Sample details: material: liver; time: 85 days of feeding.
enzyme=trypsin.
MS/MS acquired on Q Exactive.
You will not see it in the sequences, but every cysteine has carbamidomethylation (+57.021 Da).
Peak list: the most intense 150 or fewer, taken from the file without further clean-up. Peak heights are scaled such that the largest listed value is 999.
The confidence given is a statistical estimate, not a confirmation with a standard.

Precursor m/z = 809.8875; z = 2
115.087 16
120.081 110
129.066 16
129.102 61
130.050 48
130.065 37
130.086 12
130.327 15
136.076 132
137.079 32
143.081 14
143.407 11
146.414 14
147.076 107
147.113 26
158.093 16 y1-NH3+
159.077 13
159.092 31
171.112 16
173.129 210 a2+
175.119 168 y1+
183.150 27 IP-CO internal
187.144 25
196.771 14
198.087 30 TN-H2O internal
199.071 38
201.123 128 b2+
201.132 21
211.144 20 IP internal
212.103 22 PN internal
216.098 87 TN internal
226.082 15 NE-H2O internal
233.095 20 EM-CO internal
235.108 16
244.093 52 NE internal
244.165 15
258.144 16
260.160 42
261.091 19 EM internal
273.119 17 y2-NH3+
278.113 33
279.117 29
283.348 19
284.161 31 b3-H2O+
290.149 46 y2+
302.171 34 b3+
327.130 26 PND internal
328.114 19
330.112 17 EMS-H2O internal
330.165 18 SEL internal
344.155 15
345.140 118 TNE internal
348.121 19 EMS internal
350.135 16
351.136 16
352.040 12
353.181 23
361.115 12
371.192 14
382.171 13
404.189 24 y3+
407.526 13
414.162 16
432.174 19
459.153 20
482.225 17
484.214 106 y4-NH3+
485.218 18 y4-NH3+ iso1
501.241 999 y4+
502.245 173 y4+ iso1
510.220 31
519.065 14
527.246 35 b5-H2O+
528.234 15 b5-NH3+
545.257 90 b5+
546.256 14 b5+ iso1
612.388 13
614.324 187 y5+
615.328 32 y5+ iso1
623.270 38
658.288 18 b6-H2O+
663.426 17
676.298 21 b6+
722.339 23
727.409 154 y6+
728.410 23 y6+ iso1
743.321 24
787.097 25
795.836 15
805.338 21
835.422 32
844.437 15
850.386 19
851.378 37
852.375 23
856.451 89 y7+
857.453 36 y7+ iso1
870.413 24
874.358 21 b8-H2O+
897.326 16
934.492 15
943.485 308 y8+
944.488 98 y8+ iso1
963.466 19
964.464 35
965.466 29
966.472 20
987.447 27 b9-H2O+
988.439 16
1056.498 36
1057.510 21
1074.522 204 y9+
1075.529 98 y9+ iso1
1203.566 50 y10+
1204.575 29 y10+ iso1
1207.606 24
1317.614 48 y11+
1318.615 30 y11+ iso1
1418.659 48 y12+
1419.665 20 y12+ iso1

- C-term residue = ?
  Arginine [R].

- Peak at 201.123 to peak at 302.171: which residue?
  Observed difference: 101.048. Matching residue: threonine (T). Residue mass: 101.048.

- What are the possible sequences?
  SITNEMSELIPNDR [99%]